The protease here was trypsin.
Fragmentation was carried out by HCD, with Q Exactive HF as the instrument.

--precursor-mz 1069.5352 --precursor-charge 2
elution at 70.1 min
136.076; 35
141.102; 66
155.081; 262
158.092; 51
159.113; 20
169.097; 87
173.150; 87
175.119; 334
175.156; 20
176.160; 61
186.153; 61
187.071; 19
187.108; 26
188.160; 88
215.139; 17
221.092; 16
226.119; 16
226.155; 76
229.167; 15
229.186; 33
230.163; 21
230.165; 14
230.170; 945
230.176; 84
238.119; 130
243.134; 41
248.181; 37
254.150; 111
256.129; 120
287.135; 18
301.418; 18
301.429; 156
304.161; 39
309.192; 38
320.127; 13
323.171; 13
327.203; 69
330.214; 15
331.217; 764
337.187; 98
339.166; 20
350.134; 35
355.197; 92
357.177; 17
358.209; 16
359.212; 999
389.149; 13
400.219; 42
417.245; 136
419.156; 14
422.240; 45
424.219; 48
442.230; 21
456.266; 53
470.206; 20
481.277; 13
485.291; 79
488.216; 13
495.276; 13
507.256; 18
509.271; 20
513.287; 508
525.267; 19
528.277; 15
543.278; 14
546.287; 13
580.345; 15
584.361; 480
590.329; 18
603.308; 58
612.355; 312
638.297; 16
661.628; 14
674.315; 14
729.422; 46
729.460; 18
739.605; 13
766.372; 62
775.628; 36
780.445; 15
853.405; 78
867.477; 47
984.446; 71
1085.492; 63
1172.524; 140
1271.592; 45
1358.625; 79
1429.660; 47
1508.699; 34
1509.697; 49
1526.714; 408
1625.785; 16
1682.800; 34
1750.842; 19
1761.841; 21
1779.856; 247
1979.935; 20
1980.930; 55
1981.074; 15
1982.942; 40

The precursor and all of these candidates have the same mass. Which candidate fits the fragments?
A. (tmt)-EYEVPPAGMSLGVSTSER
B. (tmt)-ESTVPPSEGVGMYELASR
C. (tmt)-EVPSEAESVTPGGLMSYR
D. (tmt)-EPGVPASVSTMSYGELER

D.

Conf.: high
Interpreted peaks: 359.212 = b1, 230.170 = intact tag, 331.217 = a1, 513.287 = b3, 584.361 = a4, 1526.714 = y14, 175.119 = y1, 612.355 = b4, 155.081 = PG internal, 1779.856 = y17, 1172.524 = y10, 417.245 = y3, 238.119 = PAS-H2O internal, 256.129 = PAS internal, 254.150 = PGV internal, 355.197 = VPAS internal, 169.097 = PA internal, 485.291 = a3, 1358.625 = y12, 853.405 = y7, 984.446 = y8, 141.102 = PA-CO internal, 1085.492 = y9, 766.372 = y6, 603.308 = y5, 456.266 = b2, 158.092 = y1-NH3, 1509.697 = y14-NH3, 1429.660 = y13, 867.477 = b7, 422.240 = PGVPA internal, 1271.592 = y11, 400.219 = y3-NH3, 243.134 = EL internal, 304.161 = y2, 350.134 = YGE internal, 136.076 = Y immonium, 1508.699 = y14-H2O, 1682.800 = y16, 187.108 = SV internal, 442.230 = PASVS internal, 1761.841 = y17-H2O, 159.113 = SV-CO internal, 509.271 = PGVPAS internal, 187.071 = GE internal, 287.135 = y2-NH3, 215.139 = EL-CO internal, 1625.785 = y15, 221.092 = YG internal, 780.445 = b6, 528.277 = y4-H2O, 543.278 = PASVST internal, 546.287 = y4, 495.276 = b3-H2O, 320.127 = STM internal